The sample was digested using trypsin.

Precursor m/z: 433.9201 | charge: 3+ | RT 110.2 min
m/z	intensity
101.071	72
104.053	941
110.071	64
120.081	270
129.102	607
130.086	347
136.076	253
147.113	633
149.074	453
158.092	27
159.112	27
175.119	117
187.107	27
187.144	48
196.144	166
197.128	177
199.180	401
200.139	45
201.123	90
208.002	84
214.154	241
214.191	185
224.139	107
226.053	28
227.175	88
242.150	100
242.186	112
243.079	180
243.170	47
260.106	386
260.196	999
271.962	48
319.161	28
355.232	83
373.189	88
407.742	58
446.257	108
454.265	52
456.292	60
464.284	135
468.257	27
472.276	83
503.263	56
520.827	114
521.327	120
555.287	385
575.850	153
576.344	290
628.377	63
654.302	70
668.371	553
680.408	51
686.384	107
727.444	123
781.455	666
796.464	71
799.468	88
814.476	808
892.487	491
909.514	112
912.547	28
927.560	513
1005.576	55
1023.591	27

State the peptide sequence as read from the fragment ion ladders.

The precursor at m/z 433.9201 with charge 3+ has a neutral mass of 1298.738 Da.

Series: y; read from: C-terminus; start: water plus a proton (19.018):
y1 147.113: +128.095 = K
y2 260.196: +113.083 = L/I
y4 472.276: +212.080 = maybe D + P; order not shown
y5 628.377: +156.101 = R
y6 727.444: +99.067 = V
y7 814.476: +87.032 = S
y8 927.560: +113.084 = L/I
How far from the last y ion to MH+? 372.19 = a stretch that the mass alone does not identify

Beginning at a proton (1.007), read the b ions from the N-terminus:
b2 260.106: +259.099 = maybe C(+57.02) + V, or M + Q; order not shown
b3 373.189: +113.083 = L/I

Combined: (259.099 Da)LLSVR(212.080 Da)LK. These steps give only the mass of each gap. L stands for leucine or isoleucine, which have the same mass.

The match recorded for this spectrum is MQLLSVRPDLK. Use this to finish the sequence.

The gap of 259.099 is MQ, calculated 259.099.
The gap of 212.080 is PD, calculated 212.080.
Calculated mass 1298.738 Da; observed 1298.738 Da.

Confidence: very high, 99%
What each peak is:
mz,ion
260.196,y2
104.053,immonium M
814.476,y7
147.113,y1
129.102,y1-H2O
927.560,y8
199.180,int(LL-CO)
260.106,b2
130.086,y1-NH3
576.344,y10-NH3^2
214.154,int(QL-CO)
243.079,b2-NH3
575.850,y10-H2O^2
464.284,y8^2
727.444,y6
521.327,y9^2+i
520.827,y9^2
242.186,y2-H2O
242.150,int(QL)
201.123,int(LS)
373.189,b3
227.175,int(LL)
355.232,int(QLL)
472.276,y4
101.071,immonium Q
796.464,y7-H2O
628.377,y5
456.292,int(LSVR)
407.742,y7^2
454.265,y4-H2O
243.170,y2-NH3
159.112,int(SV-CO)
468.257,int(VRPD)
187.107,int(SV)